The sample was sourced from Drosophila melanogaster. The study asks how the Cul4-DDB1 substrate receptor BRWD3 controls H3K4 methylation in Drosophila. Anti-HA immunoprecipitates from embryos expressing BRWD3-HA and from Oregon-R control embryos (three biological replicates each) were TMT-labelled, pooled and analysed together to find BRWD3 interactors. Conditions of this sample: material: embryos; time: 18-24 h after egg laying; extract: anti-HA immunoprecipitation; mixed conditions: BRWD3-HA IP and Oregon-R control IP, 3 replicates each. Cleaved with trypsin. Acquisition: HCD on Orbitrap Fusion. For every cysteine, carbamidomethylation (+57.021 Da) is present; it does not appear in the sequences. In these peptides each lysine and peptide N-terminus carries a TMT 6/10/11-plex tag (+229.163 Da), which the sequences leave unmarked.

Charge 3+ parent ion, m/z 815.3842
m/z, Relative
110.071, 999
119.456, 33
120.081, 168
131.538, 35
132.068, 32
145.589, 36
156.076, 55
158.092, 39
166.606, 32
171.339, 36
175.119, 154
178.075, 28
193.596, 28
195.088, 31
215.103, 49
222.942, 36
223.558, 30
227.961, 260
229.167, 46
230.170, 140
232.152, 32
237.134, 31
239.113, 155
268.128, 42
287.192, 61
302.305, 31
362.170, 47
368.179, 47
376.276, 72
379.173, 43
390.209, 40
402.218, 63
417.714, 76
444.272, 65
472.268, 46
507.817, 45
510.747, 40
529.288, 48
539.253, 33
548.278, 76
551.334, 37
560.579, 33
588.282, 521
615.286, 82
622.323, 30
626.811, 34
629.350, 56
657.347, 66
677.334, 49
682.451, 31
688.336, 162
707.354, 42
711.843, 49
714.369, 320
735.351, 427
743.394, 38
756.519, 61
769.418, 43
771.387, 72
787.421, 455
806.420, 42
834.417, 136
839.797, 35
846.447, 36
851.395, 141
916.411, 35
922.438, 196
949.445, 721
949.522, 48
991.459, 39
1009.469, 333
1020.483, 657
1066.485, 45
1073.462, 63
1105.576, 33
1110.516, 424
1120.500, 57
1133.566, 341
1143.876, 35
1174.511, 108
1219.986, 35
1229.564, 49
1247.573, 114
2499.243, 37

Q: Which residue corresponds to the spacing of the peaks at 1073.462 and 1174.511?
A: The gap equals 101.049 and corresponds to threonine (T), which has a residue mass of 101.048.

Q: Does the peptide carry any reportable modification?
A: Yes, record oxidation on M16.

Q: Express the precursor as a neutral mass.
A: Taking the proton mass 1.00728 off the m/z and then multiplying by 3 gives 2443.131 Da.

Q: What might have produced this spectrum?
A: GDADFVDAIHTSAYGM(ox)GTSQR
P(correct): 0.99
Other candidates: n/a

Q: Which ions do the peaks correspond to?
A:
imm(H): 110.071
imm(F): 120.081
y1-NH3: 158.092
y1: 175.119
int VD: 215.103
cleaved tag: 230.170
int HT: 239.113
b1: 287.192
int DFV: 362.170
y3: 390.209
b2: 402.218
y5: 548.278
b4: 588.282
b10-H2O^2: 626.811
b11-H2O^2: 677.334
y7-CH4SO: 688.336
a5: 707.354
b5: 735.351
a6: 806.420
b6: 834.417
y8-CH4SO: 851.395
y9-CH4SO: 922.438
b7: 949.445
y10-CH4SO: 1009.469
b8: 1020.483
y10: 1073.462
a9: 1105.576
y11-CH4SO: 1110.516
b9: 1133.566
y11: 1174.511
y12-CH4SO: 1247.573

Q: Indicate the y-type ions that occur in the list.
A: y1, y3, y5, y10 and y11.